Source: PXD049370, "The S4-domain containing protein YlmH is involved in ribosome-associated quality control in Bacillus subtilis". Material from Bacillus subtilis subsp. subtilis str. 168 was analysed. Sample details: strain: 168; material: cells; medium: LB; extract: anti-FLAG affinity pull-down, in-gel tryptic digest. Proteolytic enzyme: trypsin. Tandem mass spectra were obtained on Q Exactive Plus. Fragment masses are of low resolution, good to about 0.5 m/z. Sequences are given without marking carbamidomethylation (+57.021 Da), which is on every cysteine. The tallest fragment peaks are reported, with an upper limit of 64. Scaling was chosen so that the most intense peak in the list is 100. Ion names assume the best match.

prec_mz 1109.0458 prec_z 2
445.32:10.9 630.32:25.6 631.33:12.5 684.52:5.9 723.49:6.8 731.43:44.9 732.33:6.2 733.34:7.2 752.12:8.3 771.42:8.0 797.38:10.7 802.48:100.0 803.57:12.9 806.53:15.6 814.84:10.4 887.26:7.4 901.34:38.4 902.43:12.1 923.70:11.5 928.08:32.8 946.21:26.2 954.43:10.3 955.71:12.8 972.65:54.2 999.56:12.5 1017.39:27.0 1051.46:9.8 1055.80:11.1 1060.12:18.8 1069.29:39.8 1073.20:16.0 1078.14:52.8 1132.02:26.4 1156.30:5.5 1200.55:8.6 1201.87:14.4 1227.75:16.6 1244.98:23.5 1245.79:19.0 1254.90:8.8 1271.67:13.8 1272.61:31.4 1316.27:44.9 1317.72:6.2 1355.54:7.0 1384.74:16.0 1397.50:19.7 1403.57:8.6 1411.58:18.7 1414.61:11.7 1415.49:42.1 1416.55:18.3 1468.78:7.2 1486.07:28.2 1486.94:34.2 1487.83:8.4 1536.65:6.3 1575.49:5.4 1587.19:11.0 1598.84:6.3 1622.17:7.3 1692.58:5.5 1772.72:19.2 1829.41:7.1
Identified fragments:
mz,ion
445.32,y4
630.32,y6
731.43,y7
802.48,y8
901.34,y9
972.65,y10
1200.55,y12
1271.67,y13
1384.74,y14
946.21,b9
1017.39,b10
1316.27,b13
1415.49,b14
1486.94,b15
1772.72,b18
954.43,y10-H2O
999.56,b10-H2O
1397.50,b14-H2O
631.33,y6+i
803.57,y8+i
902.43,y9+i
1416.55,b14+i
1487.83,b15+i
Proposed peptide: (+26)-SGETEDSTIADIAVATNAGQIK
Probability correct: 0.80
Runners-up: none of these (0.20)
Precursor neutral mass: 2216.077 Da